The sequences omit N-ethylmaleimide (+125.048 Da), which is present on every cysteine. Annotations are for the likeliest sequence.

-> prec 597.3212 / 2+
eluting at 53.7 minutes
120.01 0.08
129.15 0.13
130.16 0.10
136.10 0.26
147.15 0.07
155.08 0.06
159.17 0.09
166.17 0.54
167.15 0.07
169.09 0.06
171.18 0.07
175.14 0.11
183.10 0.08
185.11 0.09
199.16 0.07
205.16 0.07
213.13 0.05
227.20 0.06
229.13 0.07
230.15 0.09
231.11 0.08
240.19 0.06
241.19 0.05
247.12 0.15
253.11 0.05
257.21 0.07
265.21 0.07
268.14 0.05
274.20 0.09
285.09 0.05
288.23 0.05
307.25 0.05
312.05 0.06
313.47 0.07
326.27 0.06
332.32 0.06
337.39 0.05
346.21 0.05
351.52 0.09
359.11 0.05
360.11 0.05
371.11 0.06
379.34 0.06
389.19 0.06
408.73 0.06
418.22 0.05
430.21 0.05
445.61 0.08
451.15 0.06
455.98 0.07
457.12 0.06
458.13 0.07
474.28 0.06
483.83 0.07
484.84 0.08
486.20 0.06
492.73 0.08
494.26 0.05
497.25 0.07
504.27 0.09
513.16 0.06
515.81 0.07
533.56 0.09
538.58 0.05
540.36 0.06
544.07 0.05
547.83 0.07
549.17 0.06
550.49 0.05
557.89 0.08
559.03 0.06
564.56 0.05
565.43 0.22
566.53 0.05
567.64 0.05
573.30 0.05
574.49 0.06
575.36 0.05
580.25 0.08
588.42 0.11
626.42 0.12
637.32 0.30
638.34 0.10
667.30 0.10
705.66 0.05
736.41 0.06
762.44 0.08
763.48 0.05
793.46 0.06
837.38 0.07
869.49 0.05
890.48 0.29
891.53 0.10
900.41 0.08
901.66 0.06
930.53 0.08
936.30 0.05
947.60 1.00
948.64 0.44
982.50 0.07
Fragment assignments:
Y immonium 136.10
y(1) 175.14
b(2)-H2O 229.13
b(2) 247.12
y(2)-NH3 257.21
y(2) 274.20
b(5) 458.13
y(4) 550.49
precursor-H2O^2 588.42
y(5) 637.32
y(5) M+1 638.34
y(6) 736.41
y(7) 793.46
y(8) 890.48
y(8) M+1 891.53
y(9)-NH3 930.53
y(9) 947.60
y(9) M+1 948.64
Best match: VM(ox)GPGVSYLVR
Confidence: 99%
Competing matches: none in contention
Calculated monoisotopic mass: 1192.6274 Da
Error: +0.3 ppm
Intensity explained: 36%
Observed mass: 1192.628 Da
Order not shown by the fragments: V1-M2, Y8-L9

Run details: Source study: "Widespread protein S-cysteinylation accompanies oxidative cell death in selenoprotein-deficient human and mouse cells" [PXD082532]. The study's record names Homo sapiens and Mus musculus. The study asks whether disrupting selenocysteine metabolism upstream of GPX4 drives oxidative cell death, measuring protein S-cysteinylation. PSTK-knockout human HT-1080 cells and Txnrd1-knockout mouse Pfa1 cells were treated with or without buthionine sulfoximine to deplete glutathione, in the presence of liproxstatin-1, and cysteinylated, NEM-capped and unmodified cysteines were quantified in the same run. Digestion enzyme: trypsin. Instrument: Orbitrap Fusion Lumos; fragmentation: HCD. MS2 resolution: low (0.5 m/z tolerance).